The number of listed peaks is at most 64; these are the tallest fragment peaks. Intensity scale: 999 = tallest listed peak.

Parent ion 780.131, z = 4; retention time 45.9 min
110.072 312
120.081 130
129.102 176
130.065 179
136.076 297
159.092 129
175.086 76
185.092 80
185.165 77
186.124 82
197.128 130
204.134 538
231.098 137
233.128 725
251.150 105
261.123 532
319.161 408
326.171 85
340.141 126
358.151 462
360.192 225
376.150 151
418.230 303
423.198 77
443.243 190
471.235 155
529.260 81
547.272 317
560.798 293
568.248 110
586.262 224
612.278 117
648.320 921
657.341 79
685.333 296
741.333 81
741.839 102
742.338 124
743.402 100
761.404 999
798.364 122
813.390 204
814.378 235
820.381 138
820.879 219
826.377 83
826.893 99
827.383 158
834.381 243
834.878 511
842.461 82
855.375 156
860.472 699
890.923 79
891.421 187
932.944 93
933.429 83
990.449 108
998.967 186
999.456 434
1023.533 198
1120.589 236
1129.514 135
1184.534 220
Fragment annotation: y2 204.134, y3 319.161, y4 418.230, y5 547.272, y6 648.320, y7 761.404, y8 860.472, y9 1023.533, y10 1120.589, y10^2+ 560.798, y17^2+ 932.944, b3 358.151, b4 471.235, b5 586.262, b6 685.333, b7 813.390, b15^2+ 834.381, b16^2+ 890.923, b18^2+ 998.967, y1-H2O 129.102, y2-H2O 186.124, y5-H2O 529.260, y8-H2O 842.461, b3-H2O 340.141, b5-H2O 568.248, b18-NH3^2+ 990.449, a4 443.243, internal-TE 231.098, internal-PY-CO 233.128, internal-HL 251.150, internal-PY 261.123, internal-PYV 360.192, internal-DPY 376.150, internal-GHLD 423.198, internal-PADRGD 612.278, Imm-H 110.072, Imm-Y 136.076, Imm-W 159.092, b15^2+ 13C 834.878, b16^2+ 13C 891.421
Top candidate: YGHLDVQPADRGDGWLTDPYVLTEVDGK via the M+1 peak
Confidence: 90%
Theoretical neutral mass: 3115.4887 Da; Organism: Homo sapiens; Measured neutral mass: 3116.495 Da (M+1 peak); Order not fixed by the main ion series: Y1-H3, P8-R11, G12-W15, T17-D18, G27-K28

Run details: The sample material stems from Homo sapiens. The data were collected using HCD fragmentation.